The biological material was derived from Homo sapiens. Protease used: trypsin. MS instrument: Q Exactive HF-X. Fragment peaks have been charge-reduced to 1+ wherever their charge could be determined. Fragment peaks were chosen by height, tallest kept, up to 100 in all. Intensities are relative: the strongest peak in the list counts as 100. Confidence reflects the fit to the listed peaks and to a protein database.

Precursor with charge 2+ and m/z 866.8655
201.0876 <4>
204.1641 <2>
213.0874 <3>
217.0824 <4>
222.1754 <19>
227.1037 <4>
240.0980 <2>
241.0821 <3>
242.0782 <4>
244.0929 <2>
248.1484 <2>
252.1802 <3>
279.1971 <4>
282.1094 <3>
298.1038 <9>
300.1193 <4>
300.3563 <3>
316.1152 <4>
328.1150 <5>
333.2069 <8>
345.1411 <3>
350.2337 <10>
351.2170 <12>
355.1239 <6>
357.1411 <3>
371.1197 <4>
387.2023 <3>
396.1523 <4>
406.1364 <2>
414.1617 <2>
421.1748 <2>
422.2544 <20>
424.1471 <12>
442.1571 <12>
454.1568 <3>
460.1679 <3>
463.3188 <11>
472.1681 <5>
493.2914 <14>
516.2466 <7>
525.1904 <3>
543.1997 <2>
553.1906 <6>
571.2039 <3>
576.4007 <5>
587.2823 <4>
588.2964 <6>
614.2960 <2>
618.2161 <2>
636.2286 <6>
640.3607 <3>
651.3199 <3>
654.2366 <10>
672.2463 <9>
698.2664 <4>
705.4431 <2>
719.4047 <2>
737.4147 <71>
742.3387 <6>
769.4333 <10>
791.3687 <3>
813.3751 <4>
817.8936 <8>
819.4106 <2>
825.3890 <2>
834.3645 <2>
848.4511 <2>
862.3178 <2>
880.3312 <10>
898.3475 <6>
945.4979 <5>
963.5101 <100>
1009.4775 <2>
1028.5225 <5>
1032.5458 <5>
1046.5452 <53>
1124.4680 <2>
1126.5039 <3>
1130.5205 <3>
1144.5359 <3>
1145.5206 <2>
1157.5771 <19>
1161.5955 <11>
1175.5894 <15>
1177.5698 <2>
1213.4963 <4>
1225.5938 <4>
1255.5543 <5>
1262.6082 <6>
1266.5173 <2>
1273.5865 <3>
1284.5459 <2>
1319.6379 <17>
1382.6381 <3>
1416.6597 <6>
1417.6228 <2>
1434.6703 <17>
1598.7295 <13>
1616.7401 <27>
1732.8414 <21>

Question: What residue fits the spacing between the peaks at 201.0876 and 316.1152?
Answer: Taking the difference yields 115.0276, in agreement with aspartate (D), residue mass 115.0269.

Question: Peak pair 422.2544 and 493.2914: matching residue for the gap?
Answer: The step is 71.0370; alanine (A) has residue mass 71.0371 and matches it.

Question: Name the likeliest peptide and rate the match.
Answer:
1. EADGSET[+79.9663]PEPFAAEAK[+4.0251]	high

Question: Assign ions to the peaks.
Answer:
mz,ion
222.18,y2
351.22,y3
422.25,y4
493.29,y5
640.36,y6
737.41,y7
963.51,y9
1417.62,y13
201.09,b2
316.12,b3
460.17,b5
204.16,y2-H2O
333.21,y3-H2O
719.40,y7-H2O
848.45,y8-H2O
945.50,y9-H2O
1046.55,y10-H3PO4
1126.50,y10-H2O
1175.59,y11-H3PO4
1255.55,y11-H2O
588.30,y11-H3PO4++
1319.64,y13-H3PO4
1434.67,y14-H3PO4
298.10,b3-H2O
355.12,b4-H2O
442.16,b5-H2O
571.20,b6-H2O
672.25,b7-H3PO4
898.35,b9-H3PO4
1213.50,b12-H3PO4
1284.55,b13-H3PO4
217.08,int(SE)
227.10,int(PE)
244.09,int(ADG)
387.20,int(PFAA)
516.25,int(PFAAE)
587.28,int(PFAAEA)